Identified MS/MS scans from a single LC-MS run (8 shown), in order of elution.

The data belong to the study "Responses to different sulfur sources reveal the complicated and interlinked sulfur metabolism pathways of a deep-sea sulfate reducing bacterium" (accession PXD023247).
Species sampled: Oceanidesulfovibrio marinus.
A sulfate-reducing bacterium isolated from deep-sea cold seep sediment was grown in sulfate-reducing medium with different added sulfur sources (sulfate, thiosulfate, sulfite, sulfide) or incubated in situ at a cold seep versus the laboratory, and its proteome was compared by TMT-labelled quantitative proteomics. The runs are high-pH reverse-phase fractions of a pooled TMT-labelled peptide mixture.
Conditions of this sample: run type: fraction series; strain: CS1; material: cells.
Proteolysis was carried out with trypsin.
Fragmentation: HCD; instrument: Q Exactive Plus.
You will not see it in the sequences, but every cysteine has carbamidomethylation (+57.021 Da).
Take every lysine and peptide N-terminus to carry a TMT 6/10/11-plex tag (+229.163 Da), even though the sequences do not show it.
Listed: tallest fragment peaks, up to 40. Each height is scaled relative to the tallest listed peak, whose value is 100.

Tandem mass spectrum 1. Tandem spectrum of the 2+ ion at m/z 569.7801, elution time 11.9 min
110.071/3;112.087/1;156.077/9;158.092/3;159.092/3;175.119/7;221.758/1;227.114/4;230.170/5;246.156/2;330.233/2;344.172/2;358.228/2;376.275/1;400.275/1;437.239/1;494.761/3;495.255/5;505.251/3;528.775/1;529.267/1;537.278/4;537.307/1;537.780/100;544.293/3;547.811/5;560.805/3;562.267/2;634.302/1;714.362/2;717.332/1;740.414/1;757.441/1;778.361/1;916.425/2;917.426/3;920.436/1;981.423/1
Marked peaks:
y1+ +R: 175.119
y4+ +GSW: 505.251
b1+ +Q: 358.228
b3+ +M(+15.99)E: 634.302
b5+ +GS: 778.361
y1-NH3+: 158.092
y2-NH3+: 344.172
y6-CH4SO+: 717.332
b5-CH4SO+: 714.362
a1+: 330.233
prec-CH4SO++: 537.780
R-NH3 immonium: 112.087
W immonium: 159.092
cleaved tag: 230.170
Suggested sequence: QM(+15.99)EGSWR, very likely

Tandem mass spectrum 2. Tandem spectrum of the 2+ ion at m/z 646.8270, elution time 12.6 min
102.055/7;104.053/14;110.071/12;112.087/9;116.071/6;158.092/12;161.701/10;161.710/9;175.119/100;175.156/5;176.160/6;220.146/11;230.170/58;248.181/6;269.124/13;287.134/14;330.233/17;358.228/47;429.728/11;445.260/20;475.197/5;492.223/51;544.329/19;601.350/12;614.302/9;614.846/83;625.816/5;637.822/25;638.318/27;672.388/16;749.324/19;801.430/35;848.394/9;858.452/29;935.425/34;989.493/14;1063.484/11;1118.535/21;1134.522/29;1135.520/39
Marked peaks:
y1+ +R: 175.119
y4+ +GME: 492.223
y7+ +GAE: 749.324
y8+ +V: 848.394
y9+ +S: 935.425
b1+ +Q: 358.228
b2+ +S: 445.260
b3+ +V: 544.329
b4+ +G: 601.350
b5+ +A: 672.388
b6+ +E: 801.430
b7+ +G: 858.452
b8+ +M: 989.493
b9+ +E: 1118.535
y1-NH3+: 158.092
y2-NH3+: 287.134
y4-NH3+: 475.197
a1+: 330.233
prec-H2O++: 637.822
prec-NH3++: 638.318
E immonium: 102.055
M immonium: 104.053
R-NH3 immonium: 112.087
cleaved tag: 230.170
Suggested sequence: QSVGAEGMER, near certain

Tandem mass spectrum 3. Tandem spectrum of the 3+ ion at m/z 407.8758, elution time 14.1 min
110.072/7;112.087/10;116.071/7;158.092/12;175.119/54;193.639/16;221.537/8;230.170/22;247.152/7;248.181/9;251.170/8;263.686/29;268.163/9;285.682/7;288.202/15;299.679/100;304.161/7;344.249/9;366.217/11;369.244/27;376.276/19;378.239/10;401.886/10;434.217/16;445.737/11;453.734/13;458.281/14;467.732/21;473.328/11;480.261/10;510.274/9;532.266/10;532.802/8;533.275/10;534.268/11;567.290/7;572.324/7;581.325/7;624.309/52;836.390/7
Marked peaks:
y1+ +R: 175.119
y3+ +CV: 434.217
b2+ +ID: 458.281
b3+ +N: 572.324
y1-NH3+: 158.092
R-NH3 immonium: 112.087
cleaved tag: 230.170
Suggested sequence: IDNSECVR, very likely

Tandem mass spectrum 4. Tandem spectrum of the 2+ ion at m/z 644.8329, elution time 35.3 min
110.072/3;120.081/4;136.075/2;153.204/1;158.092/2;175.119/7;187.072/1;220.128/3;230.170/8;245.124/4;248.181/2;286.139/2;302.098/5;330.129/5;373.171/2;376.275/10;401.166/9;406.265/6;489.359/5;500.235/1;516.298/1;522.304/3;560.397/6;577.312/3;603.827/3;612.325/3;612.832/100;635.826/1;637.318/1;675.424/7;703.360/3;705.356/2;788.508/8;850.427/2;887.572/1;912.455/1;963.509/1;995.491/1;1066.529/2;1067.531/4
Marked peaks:
y1+ +R: 175.119
y4+ +FLS: 522.304
y7+ +FNE: 912.455
y1-NH3+: 158.092
y2-NH3+: 245.124
b4-CH4SO+: 703.360
b5-CH4SO+: 850.427
b6-CH4SO+: 963.509
prec-CH4SO++: 612.832
prec-H2O++: 635.826
F immonium: 120.081
cleaved tag: 230.170
Suggested sequence: M(+15.99)FNEFLSR, very likely

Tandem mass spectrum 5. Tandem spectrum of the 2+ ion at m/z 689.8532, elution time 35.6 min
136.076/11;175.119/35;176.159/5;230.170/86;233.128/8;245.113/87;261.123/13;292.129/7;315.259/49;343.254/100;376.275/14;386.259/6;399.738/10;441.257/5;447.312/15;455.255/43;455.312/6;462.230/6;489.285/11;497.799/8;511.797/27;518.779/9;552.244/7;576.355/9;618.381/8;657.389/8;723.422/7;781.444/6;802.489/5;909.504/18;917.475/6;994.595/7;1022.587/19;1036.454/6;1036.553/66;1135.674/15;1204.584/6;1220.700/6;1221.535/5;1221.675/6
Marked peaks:
y1+ +R: 175.119
y4+ +TAD: 462.230
y8+: 1036.454
b1+ +L: 343.254
b3+ +WQ: 657.389
b5+ +ME: 917.475
b8+ +TAD: 1204.584
a1+: 315.259
cleaved tag: 230.170
Suggested sequence: LWQMETADR, near certain

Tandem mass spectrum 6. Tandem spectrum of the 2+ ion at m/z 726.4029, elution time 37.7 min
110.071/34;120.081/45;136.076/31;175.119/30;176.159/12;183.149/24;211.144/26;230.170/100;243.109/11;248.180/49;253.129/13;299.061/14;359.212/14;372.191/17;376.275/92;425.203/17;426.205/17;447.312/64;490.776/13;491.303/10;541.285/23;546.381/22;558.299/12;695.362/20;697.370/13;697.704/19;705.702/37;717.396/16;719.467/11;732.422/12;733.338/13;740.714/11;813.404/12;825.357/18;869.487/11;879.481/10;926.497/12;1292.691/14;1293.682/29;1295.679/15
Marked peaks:
y1+ +K: 376.275
y4+ +VLM: 719.467
b1+ +E: 359.212
b4+ +MQD: 733.338
prec-H2O++: 717.396
cleaved tag: 230.170
Suggested sequence: EMQDVLMK, very likely

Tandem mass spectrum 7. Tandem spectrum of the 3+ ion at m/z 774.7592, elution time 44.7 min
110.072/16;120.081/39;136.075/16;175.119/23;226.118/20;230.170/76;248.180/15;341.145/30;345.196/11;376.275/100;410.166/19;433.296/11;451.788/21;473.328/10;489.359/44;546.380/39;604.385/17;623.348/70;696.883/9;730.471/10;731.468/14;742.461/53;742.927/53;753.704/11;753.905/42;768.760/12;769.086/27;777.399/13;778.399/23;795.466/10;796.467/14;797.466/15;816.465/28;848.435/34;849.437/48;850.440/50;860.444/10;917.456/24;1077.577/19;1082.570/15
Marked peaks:
y1+ +K: 376.275
y2+ +I: 489.359
y3+ +D: 604.385
y5+ +PD: 816.465
y7+ +FN: 1077.577
b1+ +D: 345.196
b4++ +LSK: 451.788
b7++ +PMD: 623.348
b8++ +F: 696.883
b9++ +N: 753.905
b12++ +PDD: 917.456
prec-H2O+++: 768.760
prec-NH3+++: 769.086
F immonium: 120.081
cleaved tag: 230.170
Suggested sequence: DLSKPMDFNPDDIK, near certain

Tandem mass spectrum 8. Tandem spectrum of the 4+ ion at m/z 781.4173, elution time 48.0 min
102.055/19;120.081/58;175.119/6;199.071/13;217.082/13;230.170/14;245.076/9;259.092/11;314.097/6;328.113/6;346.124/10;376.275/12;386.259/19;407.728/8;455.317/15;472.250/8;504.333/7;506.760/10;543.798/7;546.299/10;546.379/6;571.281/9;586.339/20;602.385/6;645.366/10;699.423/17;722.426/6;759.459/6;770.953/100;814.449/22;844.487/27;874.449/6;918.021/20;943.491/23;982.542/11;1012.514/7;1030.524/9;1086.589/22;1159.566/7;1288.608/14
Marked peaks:
y1+ +R: 175.119
y5+: 546.299
y6+ +V: 645.366
y11+: 1086.589
y11++: 543.798
y12++ +K: 722.426
y13++ +P: 770.953
y14++ +F: 844.487
y15++ +F: 918.021
y16++ +E: 982.542
b3+ +ELN: 586.339
b4+ +L: 699.423
b5+ +D: 814.449
b6+ +E: 943.491
b7+ +S: 1030.524
b8+ +E: 1159.566
b9+ +E: 1288.608
b7-H2O+: 1012.514
ES-H2O internal: 199.071
ES internal: 217.082
DE internal: 245.076
EE internal: 259.092
ESE-H2O internal: 328.113
ESE internal: 346.124
PK internal: 455.317
FPK internal: 602.385
E immonium: 102.055
F immonium: 120.081
cleaved tag: 230.170
Suggested sequence: ELNLDESEEFFPKPGSSLVAQTAR, near certain